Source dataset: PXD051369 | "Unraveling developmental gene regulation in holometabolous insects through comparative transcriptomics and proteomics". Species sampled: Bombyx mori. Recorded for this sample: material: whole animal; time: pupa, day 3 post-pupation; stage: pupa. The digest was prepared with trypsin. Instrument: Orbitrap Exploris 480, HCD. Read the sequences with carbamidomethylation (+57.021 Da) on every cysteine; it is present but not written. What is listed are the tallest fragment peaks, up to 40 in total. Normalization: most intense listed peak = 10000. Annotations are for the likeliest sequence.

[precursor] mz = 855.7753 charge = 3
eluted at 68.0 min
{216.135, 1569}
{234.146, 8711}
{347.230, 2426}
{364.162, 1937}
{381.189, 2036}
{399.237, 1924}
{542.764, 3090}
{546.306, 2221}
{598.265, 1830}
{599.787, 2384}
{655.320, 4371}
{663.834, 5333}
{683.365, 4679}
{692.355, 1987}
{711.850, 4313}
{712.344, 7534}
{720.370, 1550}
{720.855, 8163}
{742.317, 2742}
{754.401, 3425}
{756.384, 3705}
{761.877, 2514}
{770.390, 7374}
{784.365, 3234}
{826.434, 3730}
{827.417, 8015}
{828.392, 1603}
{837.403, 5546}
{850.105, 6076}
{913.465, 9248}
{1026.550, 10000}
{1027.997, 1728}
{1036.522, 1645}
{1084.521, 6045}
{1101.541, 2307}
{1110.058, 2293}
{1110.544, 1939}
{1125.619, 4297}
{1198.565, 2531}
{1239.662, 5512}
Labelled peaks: 234.146 y2 +SK, 347.230 y3 +I, 826.434 y8, 913.465 y9 +S, 1026.550 y10 +L, 1125.619 y11 +V, 1239.662 y12 +N, 399.237 b3 +RLE, 546.306 b4 +F, 683.365 b5 +H, 754.401 b6 +A, 1084.521 b9 +TND, 542.764 b9(2+), 1198.565 b10 +N, 599.787 b10(2+), 663.834 b11(2+) +K, 720.855 b12(2+) +N, 770.390 b13(2+) +V, 1036.522 b19(2+), 1110.058 b20(2+) +F, 216.135 y2-H2O, 655.320 b11-NH3(2+), 711.850 b12-H2O(2+), 712.344 b12-NH3(2+), 761.877 b13-NH3(2+), 1027.997 b19-NH3(2+), 1101.541 b20-NH3(2+), 850.105 precursor-NH3(3+)
Peptide: RLEFHATNDNKNVLSGSTSFISK
Confidence: 0.99
Could also be: none found
Theoretical neutral mass: 2564.2983 Da; Intensity explained: 78%; Bonds covered: 14 of 22; Precursor neutral mass: 2564.304 Da; Order not shown by the fragments: R1-E3, T7-D9, G16-S19, S22-K23